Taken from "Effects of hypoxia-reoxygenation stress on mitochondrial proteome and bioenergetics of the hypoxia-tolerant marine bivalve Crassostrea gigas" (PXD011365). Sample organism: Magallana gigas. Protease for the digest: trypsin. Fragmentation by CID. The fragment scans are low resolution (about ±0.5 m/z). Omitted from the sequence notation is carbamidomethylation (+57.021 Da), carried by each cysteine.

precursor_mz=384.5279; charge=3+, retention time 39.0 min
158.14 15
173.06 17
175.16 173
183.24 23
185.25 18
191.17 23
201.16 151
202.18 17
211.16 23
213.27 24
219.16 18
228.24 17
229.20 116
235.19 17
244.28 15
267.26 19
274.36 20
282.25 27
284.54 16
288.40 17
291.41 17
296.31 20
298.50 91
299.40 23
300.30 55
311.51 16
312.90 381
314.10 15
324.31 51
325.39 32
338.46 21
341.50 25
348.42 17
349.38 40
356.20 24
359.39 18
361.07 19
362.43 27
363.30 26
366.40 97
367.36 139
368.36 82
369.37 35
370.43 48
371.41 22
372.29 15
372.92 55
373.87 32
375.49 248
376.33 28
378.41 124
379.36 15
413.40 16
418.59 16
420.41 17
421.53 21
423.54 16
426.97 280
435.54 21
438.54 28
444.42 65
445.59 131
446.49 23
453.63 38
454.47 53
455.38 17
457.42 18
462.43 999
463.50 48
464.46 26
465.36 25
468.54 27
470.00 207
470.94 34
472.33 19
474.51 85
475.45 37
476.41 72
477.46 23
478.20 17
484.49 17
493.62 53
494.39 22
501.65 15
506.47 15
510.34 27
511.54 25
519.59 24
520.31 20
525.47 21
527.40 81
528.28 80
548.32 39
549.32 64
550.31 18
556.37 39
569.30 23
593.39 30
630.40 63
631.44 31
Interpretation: DLAIDPHNEK (99%)
Modified residues: none
Theoretical neutral mass: 1150.5619 Da
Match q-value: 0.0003
Neutral mass: 1150.562 Da
Order not shown by the fragments: D1-L2, I4-D5, H7-K10
Fragment matches: y4 527.40; y5^2 312.90; y7^2 426.97; y8^2 462.43; b2 229.20; b3 300.30; a2 201.16